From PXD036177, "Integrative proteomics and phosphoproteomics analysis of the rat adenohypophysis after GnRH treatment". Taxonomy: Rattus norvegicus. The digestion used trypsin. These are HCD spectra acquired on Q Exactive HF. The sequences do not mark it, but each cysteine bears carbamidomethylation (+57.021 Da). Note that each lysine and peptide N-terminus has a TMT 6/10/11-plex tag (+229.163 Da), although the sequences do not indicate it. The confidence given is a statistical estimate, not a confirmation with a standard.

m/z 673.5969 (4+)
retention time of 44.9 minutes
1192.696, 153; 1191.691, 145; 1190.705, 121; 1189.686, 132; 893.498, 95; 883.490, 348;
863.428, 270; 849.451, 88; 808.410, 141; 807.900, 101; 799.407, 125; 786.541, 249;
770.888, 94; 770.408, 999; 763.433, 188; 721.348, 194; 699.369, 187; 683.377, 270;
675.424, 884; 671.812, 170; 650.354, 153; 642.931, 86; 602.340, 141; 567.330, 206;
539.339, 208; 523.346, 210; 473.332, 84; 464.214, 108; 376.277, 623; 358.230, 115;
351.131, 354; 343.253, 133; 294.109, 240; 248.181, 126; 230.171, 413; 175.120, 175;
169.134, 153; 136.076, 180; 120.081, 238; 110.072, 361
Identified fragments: 110.072 Imm-H, 136.076 Imm-Y, 230.171 tag ion, 376.277 y1, 539.339 y2, 671.812 b9 2+, 699.369 y3, 721.348 b10 2+, 770.408 y4, 770.888 b11 2+, 799.407 b12 2+, 863.428 b13 2+
Assignment: WVCVDCVHGVVGQPVACYK, probability 0.99
Monoisotopic mass: 2690.3537 Da
Mass error: +1.8 ppm
Bond coverage: 9 of 18
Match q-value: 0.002
Species: Rattus norvegicus
Neutral mass: 2690.358 Da